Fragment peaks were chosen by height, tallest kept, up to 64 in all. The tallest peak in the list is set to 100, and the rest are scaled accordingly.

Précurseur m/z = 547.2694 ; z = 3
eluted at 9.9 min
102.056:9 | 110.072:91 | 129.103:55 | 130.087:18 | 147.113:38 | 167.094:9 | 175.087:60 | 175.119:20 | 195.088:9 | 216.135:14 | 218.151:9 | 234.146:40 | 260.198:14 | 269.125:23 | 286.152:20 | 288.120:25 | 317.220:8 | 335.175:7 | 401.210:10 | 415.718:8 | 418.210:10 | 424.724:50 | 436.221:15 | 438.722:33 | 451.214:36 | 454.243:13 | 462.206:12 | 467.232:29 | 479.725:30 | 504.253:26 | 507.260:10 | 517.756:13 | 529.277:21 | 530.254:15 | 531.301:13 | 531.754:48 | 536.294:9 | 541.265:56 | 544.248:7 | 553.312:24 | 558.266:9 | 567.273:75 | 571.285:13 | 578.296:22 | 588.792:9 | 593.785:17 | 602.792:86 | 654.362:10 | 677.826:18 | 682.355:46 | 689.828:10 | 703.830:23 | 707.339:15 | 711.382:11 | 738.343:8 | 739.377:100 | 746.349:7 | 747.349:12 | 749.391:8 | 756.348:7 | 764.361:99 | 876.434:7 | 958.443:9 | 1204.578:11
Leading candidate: ERPAVEGHGEAAW[Oxidation]SK - probable
PTMs: oxidation on W13 | Precursor mass error: +6.9 ppm | Protein match: Peptidoglycan-associated lipoprotein (pal, Q726K3) | Location: 143-157 | Protein's organism: Nitratidesulfovibrio vulgaris | Observed mass: 1638.786 Da | Order not shown by the fragments: P3-A4
Assignments:
a1: 102.056
immonium H: 110.072
y1-H2O: 129.103
y1-NH3: 130.087
y1: 147.113
internal GH-CO: 167.094
internal GH: 195.088
y2-H2O: 216.135
y2: 234.146
b2-NH3: 269.125
b2: 286.152
y3-H2O: 418.210
y3: 436.221
b8²⁺: 438.722
y8²⁺: 451.214
b4: 454.243
b9²⁺: 467.232
y9²⁺: 479.725
y14³⁺: 504.253
y4: 507.260
b10²⁺: 531.754
precursor-H2O³⁺: 541.265
y10²⁺: 544.248
b5: 553.312
b11-H2O²⁺: 558.266
b11²⁺: 567.273
y5: 578.296
y11²⁺: 593.785
b12²⁺: 602.792
a6: 654.362
y13²⁺: 677.826
b6: 682.355
b13²⁺: 703.830
y6: 707.339
a7: 711.382
b14-H2O²⁺: 738.343
b7: 739.377
y7-H2O: 746.349
b14²⁺: 747.349
y7: 764.361
b8: 876.434
y9: 958.443
b12: 1204.578

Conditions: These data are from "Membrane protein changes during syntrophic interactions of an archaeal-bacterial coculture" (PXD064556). The study's record names Nitratidesulfovibrio vulgaris str. Hildenborough and Methanococcus maripaludis S2. Experimental condition: material: whole cells; medium: CCMA medium, anaerobic, 37 °C; time: stationary phase. The enzyme used for digestion was trypsin. Acquisition details: instrument Orbitrap Exploris 480, fragmentation HCD.